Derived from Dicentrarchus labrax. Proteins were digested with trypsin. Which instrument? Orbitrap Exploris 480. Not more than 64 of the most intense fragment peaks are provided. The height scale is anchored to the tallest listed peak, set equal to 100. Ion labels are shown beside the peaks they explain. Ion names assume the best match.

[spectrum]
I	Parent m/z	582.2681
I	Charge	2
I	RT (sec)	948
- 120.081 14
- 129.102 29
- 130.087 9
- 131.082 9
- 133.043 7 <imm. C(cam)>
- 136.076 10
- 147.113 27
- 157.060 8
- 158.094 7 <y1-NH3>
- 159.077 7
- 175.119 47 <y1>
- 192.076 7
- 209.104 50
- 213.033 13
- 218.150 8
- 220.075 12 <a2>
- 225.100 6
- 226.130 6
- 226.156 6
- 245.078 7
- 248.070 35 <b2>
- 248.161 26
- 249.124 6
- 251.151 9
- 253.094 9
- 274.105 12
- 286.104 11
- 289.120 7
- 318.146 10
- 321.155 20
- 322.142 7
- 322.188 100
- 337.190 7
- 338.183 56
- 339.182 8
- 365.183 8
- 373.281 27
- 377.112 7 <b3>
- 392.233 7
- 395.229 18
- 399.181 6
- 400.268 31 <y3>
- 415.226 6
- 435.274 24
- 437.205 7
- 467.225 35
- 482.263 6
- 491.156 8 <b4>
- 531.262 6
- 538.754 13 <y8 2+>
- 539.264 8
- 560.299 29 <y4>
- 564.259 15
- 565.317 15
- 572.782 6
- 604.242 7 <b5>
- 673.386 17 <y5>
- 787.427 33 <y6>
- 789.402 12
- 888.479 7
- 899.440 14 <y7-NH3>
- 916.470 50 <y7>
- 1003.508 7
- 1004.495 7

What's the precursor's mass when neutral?
1162.522 Da. Working: subtract the proton mass 1.00728 from the m/z, then multiply by 2.

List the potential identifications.
- SC(cam)ENLC(cam)PKR | near certain